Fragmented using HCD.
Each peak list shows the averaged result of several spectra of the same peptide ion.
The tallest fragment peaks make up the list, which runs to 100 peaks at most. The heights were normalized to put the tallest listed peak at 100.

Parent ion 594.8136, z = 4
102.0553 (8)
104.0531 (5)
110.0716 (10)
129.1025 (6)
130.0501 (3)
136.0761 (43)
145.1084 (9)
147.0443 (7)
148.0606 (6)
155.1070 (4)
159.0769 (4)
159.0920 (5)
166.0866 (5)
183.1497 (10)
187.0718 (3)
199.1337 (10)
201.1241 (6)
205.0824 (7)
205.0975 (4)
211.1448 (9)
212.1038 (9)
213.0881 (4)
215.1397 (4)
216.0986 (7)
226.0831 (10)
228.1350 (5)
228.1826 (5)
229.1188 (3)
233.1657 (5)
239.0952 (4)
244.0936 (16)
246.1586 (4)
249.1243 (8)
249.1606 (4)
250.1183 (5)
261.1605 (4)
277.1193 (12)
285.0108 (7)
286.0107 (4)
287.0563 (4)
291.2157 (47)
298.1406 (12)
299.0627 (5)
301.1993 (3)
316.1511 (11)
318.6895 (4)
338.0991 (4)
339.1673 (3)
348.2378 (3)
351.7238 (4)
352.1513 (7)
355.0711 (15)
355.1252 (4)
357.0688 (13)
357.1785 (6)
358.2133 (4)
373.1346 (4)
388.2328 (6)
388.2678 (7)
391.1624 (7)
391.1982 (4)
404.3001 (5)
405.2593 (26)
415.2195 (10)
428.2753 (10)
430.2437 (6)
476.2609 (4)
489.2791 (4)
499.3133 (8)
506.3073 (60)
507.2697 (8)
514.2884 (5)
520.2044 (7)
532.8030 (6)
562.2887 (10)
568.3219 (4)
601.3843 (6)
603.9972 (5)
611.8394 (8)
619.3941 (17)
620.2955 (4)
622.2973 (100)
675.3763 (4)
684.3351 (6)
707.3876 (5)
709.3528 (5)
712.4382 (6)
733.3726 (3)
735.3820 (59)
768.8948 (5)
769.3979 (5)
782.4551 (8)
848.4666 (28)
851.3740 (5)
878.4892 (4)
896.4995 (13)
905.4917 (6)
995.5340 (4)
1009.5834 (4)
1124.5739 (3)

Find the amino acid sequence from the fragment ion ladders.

At charge 4+, a precursor m/z of 594.8136 gives a neutral mass of 2375.225 Da.

y series, C-terminal residue first, counted from water plus a proton (19.018):
y1 291.2157: +272.1979 = K(+144.10)
y2 405.2593: +114.0436 = N
y3 506.3073: +101.0480 = T
y4 619.3941: +113.0868 = L/I
y5 782.4551: +163.0610 = Y
y6 896.4995: +114.0444 = N
y7 1009.5834: +113.0839 = L/I
Last y -> MH+ (whole peptide): 1366.65 = a gap (residues unknown)

The b-ion series, read from the N-terminus, with a start of 1.007 (one proton):
b1 246.1586: +245.1513 = T with the terminal +144.10
b3 507.2697: +261.1111 = a gap that may be F + N (this step gives no order)
b4 622.2973: +115.0276 = D
b5 735.3820: +113.0847 = L/I
b6 848.4666: +113.0846 = L/I
b7 995.5340: +147.0674 = F
b8 1124.5739: +129.0399 = E

Given the precursor mass, the b ion at 1124.5739 and the y ion at 1009.5834 break bonds that are 243.08 apart: a gap that may be D + Q, or E + N, or G + W (this step gives no order)

Reading, N- to C-terminus: [iTRAQ4plex]-T[261.1111]DLLFE[243.08]LNYLTNK[iTRAQ4plex] (unresolved stretches are given as masses). Each L may be isoleucine.

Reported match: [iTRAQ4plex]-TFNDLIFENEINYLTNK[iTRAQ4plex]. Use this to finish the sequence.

261.1111: FN, 261.111 by calculation
243.08: NE, 243.086 by calculation
Its calculated mass is 2375.225 Da, and the precursor gives 2375.225.

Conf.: almost certain, 99%
Labelled peaks: y1 +K[iTRAQ4plex] = 291.2157, y2 +N = 405.2593, y3 +T = 506.3073, y4 +L = 619.3941, y5 +Y = 782.4551, y6 +N = 896.4995, y7 +I = 1009.5834, b1 +[iTRAQ4plex]-T = 246.1586, b3 +FN = 507.2697, b4 +D = 622.2973, b5 +L = 735.3820, b6 +I = 848.4666, b7 +F = 995.5340, b8 +E = 1124.5739, y2-NH3 = 388.2328, y3-NH3 = 489.2791, y4-H2O = 601.3843, y6-H2O = 878.4892, a5 = 707.3876, int DL-CO = 201.1241, int LT = 215.1397, int TN = 216.0986, int EN-H2O = 226.0831, int IN = 228.1350, int DL = 229.1188, int IF-CO = 233.1657, int EN = 244.0936, int FE-CO = 249.1243, int IF = 261.1605, int FE = 277.1193, int NEI-H2O = 339.1673, int ENE-H2O = 355.1252, int NEI = 357.1785, int ENE = 373.1346, int FEN = 391.1624, int INY = 391.1982, int FENE = 520.2044, imm. E = 102.0553, imm. Y = 136.0761, whole tag = 145.1084